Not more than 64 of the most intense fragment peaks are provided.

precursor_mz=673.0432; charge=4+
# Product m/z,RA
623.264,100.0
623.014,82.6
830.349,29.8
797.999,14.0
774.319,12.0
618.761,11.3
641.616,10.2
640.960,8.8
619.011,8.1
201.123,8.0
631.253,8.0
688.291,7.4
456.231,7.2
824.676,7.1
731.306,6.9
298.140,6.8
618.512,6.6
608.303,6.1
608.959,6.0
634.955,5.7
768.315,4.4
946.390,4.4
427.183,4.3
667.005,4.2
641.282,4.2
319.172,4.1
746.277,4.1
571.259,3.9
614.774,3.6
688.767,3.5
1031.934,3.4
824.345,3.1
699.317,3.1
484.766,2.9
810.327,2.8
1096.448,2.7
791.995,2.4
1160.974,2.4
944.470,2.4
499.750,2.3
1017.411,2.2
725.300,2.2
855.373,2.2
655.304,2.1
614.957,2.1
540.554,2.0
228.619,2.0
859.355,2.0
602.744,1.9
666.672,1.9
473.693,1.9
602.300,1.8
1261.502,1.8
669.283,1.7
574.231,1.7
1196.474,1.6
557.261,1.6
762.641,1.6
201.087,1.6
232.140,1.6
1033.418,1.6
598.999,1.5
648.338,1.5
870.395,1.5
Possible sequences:
- SLPAEEGNSGKKDDGGGGSSC(+57.02)QDHSGR [99%]
Mods: carbamidomethylation on C21; Molecular formula: C103H165N37O46S; Mass error: +0.3 ppm; Bond coverage: 20 of 26; Protein: G patch domain-containing protein 8 (Gpatch8, A2A6A1); Organism: Mus musculus; Observed mass: 2688.144 Da; Residues whose order the peaks leave open: S1-L2, N8-K11, G26-R27
What each peak is: 232.140 is y2, 319.172 is y3, 456.231 is y4, 228.619 is y4 2+, 571.259 is y5, 699.317 is y6, 859.355 is y7, 473.693 is y8 2+, 1033.418 is y9, 574.231 is y11 2+, 602.744 is y12 2+, 1261.502 is y13, 631.253 is y13 2+, 688.767 is y14 2+, 746.277 is y15 2+, 810.327 is y16 2+, 540.554 is y16 3+, 669.283 is y20 3+, 1031.934 is y21 2+, 688.291 is y21 3+, 1096.448 is y22 2+, 731.306 is y22 3+, 1160.974 is y23 2+, 774.319 is y23 3+, 797.999 is y24 3+, 830.349 is y25 3+, 623.014 is y25 4+, 201.123 is b2, 298.140 is int. PAE, 427.183 is int. PAEE, 623.264 is y25 4+ M+1

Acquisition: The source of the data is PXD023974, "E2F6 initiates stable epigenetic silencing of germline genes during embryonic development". The sample derives from Mus musculus. Sample conditions: strain: E14TG2a embryonic stem cells; material: nuclear extract; genotype: 3xHA-E2F6 expressing; treatment: anti-HA immunoprecipitation. The data come from Q Exactive Plus.